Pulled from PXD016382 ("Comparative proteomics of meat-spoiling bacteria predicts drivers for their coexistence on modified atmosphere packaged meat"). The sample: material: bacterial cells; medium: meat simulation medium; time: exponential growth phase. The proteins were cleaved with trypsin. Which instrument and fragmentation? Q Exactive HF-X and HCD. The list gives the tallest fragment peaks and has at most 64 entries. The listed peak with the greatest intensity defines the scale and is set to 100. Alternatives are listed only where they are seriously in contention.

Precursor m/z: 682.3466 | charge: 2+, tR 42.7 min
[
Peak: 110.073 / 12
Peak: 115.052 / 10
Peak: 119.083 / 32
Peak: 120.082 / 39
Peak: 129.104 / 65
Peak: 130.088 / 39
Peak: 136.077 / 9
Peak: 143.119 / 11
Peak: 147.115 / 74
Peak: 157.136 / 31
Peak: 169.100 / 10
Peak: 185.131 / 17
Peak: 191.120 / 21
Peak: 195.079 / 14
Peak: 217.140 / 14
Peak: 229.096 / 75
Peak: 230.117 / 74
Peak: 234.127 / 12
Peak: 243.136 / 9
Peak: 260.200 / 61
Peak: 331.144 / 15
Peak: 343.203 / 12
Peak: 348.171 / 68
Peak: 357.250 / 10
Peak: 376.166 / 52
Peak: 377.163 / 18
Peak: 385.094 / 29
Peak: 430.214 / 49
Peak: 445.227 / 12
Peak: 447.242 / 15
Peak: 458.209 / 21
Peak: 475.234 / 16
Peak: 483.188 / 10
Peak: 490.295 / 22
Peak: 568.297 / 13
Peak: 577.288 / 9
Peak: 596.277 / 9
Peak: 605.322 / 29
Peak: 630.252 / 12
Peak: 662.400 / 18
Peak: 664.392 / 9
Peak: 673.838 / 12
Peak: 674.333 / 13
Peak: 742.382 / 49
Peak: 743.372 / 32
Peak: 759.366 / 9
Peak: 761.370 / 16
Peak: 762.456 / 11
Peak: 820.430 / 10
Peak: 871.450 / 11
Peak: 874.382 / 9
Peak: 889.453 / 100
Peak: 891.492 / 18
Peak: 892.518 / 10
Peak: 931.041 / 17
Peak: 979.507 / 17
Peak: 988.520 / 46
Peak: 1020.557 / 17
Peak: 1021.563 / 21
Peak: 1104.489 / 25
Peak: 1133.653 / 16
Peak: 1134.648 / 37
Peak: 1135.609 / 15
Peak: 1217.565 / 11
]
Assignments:
* 147.115 = y1 +K
* 260.200 = y2 +L
* 490.295 = y4 +TE
* 605.322 = y5 +D
* 742.382 = y6 +H
* 889.453 = y7 +F
* 445.227 = y7++
* 988.520 = y8 +V
* 568.297 = y9++ +F
* 115.052 = b2 +GG
* 229.096 = b3 +N
* 376.166 = b4 +F
* 475.234 = b5 +V
* 759.366 = b7 +FH
* 1104.489 = b10 +DTE
* 1217.565 = b11 +L
* 129.104 = y1-H2O
* 130.088 = y1-NH3
* 871.450 = y7-H2O
* 458.209 = b5-NH3
* 348.171 = a4
* 447.242 = a5
* 673.838 = parent-NH3++
* 243.136 = internal-EL
* 483.188 = internal-HDTE
* 110.073 = immonium H
* 120.082 = immonium F
Candidate: GGNFVFHDTELK
Assignment confidence: confident
Formula: C62H90N16O19 | Intensity explained: 57% | Bonds covered: 9 of 11 | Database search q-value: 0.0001 | Protein's organism: Carnobacterium maltaromaticum | Neutral mass: 1362.679 Da | Stretches of unproven order: T9-E10